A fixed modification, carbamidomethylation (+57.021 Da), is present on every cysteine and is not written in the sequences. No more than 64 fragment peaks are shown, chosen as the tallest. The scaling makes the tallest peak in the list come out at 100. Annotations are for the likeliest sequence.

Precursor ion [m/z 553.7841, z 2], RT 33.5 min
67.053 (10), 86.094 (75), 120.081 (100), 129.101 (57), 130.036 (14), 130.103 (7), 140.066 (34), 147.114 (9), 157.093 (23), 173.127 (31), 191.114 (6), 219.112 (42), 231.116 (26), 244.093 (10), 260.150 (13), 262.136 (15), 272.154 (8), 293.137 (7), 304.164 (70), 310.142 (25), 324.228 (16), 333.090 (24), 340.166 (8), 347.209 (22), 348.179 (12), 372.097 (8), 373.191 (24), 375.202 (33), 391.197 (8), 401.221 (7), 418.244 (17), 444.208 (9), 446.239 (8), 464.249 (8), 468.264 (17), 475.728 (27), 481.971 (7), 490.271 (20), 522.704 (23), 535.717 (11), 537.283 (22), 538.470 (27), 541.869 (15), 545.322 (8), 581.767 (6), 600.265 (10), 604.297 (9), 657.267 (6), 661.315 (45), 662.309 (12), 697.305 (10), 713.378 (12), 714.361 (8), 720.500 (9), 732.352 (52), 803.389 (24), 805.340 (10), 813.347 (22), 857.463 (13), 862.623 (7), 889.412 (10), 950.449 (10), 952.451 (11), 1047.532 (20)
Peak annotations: y1 +K at 147.114; y2 +D at 262.136; y5 +DVQ at 604.297; y6 +G at 661.315; y7 +A at 732.352; y8 +A at 803.389; y9 +F at 950.449; y9(2+) at 475.728; b3 +GVF at 304.164; b4 +A at 375.202; b5 +A at 446.239; a2 at 129.101; a4 at 347.209; a5 at 418.244; internal-AGD at 244.093; imm(F) at 120.081; a2 M+1 at 130.103
Likeliest peptide: GVFAAGDVQDK - 0.90
Mods: none | Elemental formula: C48H75N13O17 | Calculated mass: 1105.5404 Da | Share of listed intensity explained: 41%

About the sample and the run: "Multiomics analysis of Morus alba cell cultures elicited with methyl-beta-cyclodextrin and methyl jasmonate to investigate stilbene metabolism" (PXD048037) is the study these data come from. Sample: Morus alba. The sample: material: suspension culture cells; extract: total protein, phenol extraction, tryptic digest. Digestion was done with trypsin. Spectra were recorded on 6550 iFunnel Q-TOF LC/MS using CID fragmentation.